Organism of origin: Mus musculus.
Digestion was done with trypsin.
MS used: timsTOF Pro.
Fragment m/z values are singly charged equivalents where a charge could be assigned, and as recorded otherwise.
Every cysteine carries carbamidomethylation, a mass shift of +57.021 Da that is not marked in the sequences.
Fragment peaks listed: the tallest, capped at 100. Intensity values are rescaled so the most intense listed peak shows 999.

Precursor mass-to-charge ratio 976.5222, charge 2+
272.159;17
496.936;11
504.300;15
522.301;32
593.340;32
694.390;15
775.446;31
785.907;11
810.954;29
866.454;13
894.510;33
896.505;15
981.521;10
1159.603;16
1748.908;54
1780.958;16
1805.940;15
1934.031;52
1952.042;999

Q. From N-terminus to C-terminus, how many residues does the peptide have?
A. Peptide length = 19 residues.

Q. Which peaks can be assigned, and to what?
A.
1952.042  parent
1748.908  b17
894.510  b9
522.301  b5
593.340  b6
775.446  b8-H2O
272.159  b3
1159.603  y11
694.390  b7
1805.940  b18
504.300  b5-H2O
981.521  b10

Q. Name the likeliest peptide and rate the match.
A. ATVIHATVTSVTLHSTEGK (0.99)

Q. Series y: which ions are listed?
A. y11.